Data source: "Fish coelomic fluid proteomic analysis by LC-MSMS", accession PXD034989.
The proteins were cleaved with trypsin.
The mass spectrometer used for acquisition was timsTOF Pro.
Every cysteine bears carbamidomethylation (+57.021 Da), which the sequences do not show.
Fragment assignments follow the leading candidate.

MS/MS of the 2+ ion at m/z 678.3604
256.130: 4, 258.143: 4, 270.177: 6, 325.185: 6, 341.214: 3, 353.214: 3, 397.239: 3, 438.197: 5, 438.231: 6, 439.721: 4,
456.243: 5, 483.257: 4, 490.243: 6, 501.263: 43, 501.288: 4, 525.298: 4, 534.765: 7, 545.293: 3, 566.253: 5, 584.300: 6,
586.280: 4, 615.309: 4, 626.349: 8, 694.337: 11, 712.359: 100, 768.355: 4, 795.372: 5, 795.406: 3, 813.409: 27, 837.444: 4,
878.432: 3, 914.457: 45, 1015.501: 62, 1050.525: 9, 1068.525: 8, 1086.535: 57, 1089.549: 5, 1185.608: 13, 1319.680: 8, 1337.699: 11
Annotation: 501.263: y4 | 615.309: y5 | 712.359: y6 | 813.409: y7 | 914.457: y8 | 1015.501: y9 | 1086.535: y10 | 1185.608: y11 | 270.177: b3 | 341.214: b4 | 258.143: y2-NH3 | 483.257: y4-H2O | 795.406: y7-H2O | 1068.525: y10-H2O | 534.765: y10-H2O++ | 584.300: y11-H2O++ | 525.298: b6-H2O | 626.349: b7-H2O | 837.444: b9-H2O | 438.197: int(PNPE) | 566.253: int(PNPEQ)
ID: VAVATTTPNPEQK (confidence 99%)
Modified residues: none
Chemical formula: C58H98N16O21
Calculated monoisotopic mass: 1354.7092 Da
Intensity explained: 80%
Cleavages seen: 8 of 12
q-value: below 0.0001
Stretches of unproven order: V1-A2, P10-K13